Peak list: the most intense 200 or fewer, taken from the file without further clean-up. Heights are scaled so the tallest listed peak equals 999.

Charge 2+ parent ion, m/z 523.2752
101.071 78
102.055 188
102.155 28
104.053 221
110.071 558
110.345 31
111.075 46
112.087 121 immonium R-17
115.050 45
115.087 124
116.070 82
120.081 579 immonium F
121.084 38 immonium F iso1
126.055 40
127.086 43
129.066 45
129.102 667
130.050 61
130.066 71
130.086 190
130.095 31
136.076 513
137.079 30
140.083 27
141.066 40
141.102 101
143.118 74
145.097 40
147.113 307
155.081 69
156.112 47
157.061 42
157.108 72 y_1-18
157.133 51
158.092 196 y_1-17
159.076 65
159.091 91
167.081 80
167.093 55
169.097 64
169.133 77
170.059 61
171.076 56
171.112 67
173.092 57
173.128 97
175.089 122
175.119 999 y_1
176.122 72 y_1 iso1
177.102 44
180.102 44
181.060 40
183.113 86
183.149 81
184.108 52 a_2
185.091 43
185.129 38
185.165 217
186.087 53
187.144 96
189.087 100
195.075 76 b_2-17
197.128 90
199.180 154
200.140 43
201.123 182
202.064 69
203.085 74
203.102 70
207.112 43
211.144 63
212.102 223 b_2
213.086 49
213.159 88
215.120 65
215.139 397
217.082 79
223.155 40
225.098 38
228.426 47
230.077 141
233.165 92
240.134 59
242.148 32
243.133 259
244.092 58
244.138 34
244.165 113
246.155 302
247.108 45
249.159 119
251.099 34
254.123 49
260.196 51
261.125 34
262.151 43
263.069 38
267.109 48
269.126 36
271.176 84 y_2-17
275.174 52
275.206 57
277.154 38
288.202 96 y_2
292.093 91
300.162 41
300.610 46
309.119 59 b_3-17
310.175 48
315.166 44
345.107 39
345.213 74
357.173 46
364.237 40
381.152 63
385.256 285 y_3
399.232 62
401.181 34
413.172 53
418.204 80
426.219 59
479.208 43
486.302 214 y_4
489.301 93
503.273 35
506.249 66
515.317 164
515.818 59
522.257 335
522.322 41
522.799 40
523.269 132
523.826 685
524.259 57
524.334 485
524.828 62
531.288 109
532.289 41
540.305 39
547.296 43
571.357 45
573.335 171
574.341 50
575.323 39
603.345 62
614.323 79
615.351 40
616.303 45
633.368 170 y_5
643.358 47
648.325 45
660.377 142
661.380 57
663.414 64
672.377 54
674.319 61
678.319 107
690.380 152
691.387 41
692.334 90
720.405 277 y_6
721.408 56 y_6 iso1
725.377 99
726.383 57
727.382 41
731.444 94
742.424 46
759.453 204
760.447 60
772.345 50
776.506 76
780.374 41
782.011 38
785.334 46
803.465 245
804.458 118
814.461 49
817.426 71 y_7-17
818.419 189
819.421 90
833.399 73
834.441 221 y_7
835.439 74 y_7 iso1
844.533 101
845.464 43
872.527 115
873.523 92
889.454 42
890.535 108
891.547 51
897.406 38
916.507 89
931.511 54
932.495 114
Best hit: NPNSFTPIR - 99%
PTMs: none
Theoretical neutral mass: 1044.5352 Da
Cleavages seen: 7 of 8
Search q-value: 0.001
Neutral mass: 1044.536 Da

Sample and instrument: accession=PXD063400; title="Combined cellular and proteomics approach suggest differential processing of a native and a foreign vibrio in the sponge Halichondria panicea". Recorded for this sample: organism: Halichondria panicea; material: dissociated sponge cells. enzyme=trypsin. Instrument: Q Exactive Plus (fragmentation by HCD).